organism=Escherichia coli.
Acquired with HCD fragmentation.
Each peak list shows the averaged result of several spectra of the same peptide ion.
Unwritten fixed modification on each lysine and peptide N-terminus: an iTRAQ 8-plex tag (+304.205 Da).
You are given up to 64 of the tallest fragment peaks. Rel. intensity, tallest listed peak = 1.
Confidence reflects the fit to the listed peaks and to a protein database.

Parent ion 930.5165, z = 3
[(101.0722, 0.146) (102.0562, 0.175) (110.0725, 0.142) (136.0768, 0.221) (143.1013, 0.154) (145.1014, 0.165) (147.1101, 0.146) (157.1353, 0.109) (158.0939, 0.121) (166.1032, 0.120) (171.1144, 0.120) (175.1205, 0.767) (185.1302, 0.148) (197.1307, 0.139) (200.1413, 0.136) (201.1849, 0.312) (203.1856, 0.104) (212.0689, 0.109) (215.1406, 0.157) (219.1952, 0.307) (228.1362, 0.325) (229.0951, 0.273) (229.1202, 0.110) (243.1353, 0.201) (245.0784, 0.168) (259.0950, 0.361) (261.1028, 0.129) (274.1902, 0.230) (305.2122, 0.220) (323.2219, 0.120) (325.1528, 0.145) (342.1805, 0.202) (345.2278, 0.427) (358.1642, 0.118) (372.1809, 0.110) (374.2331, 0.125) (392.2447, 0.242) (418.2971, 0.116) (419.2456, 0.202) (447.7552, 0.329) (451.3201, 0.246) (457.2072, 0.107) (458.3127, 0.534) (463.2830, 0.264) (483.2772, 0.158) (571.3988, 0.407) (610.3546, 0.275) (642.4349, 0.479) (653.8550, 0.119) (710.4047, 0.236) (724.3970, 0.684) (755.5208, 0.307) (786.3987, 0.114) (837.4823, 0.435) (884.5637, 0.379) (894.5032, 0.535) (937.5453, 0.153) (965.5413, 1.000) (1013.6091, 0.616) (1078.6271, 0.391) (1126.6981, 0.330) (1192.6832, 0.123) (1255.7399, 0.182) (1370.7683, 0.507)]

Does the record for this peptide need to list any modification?
The answer is no.

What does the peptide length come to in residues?
Residues: 23.

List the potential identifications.
SAFNLGAINNLDELEELAILAVR
Posterior probability: 99%

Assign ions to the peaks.
102.0562 imm. E
157.1353 int(AI-CO)
158.0939 y1-NH3
171.1144 int(LG)
175.1205 y1
185.1302 int(AI)
200.1413 int(NL-CO)
215.1406 int(EL-CO)
228.1362 int(NL)
229.0951 int(NN)
229.1202 int(LD)
243.1353 int(EL)
245.0784 int(DE)
259.0950 int(EE)
274.1902 y2
305.2122 tag ion
342.1805 int(INN)
345.2278 y3
358.1642 int(LDE)
372.1809 int(ELE)
392.2447 b1
457.2072 int(NNLD)
458.3127 y4
463.2830 b2
571.3988 y5
610.3546 b3
642.4349 y6
724.3970 b4
755.5208 y7
837.4823 b5
884.5637 y8
894.5032 b6
937.5453 a7
965.5413 b7
1013.6091 y9
1078.6271 b8
1126.6981 y10
1192.6832 b9
1255.7399 y11
1370.7683 y12

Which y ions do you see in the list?
y1, y2, y3, y4, y5, y6, y7, y8, y9, y10, y11 and y12.

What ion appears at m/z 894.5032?
That's b6 at m/z 894.5032, in other words the first 6 residues (SAFNLG), charge 1+.